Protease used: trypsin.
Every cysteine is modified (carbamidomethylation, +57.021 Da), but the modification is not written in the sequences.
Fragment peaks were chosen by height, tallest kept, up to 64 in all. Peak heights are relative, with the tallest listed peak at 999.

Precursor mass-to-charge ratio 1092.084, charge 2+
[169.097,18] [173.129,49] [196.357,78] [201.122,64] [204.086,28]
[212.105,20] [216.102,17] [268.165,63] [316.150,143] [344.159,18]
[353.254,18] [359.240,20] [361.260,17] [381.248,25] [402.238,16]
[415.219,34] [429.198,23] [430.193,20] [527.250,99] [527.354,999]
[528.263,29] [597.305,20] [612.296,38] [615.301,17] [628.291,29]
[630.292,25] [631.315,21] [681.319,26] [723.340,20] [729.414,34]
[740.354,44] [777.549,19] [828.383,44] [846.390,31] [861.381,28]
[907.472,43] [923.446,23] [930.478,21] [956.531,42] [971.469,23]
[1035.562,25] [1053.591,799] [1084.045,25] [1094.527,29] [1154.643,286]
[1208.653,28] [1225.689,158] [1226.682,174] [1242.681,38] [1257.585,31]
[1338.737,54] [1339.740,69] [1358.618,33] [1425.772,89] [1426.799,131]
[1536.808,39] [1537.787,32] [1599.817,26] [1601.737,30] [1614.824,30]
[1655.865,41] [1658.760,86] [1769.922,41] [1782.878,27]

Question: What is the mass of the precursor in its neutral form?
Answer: 2182.153 Da, found by subtracting 1.00728 from the m/z and multiplying the difference by 2.

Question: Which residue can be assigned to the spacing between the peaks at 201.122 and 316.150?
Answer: It works out to 115.028, which fits aspartate (D) (residue mass 115.027).

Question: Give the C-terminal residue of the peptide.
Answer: Lysine, symbol K.

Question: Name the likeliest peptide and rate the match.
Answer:
- TVDVNTQSLATPGGISDPGLIK (confidence 99%)

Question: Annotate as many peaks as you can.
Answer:
* 173.13 = a2
* 201.12 = b2
* 212.11 = PGG internal
* 268.17 = PGL internal
* 316.15 = b3
* 344.16 = NTQ internal
* 381.25 = PGLI internal
* 415.22 = b4
* 430.19 = DVNT internal
* 527.35 = y5
* 612.30 = b6-H2O
* 729.41 = y7
* 740.35 = b7-H2O
* 828.38 = b8-NH3
* 956.53 = y10
* 1053.59 = y11
* 1154.64 = y12
* 1208.65 = y13-NH3
* 1225.69 = y13
* 1226.68 = y13 M+1
* 1338.74 = y14
* 1339.74 = y14 M+1
* 1425.77 = y15
* 1536.81 = y16-NH3

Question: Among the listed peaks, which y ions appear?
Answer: y5, y7, y10, y11, y12, y13, y14 and y15.

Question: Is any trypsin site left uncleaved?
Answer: Missed cleavages: none.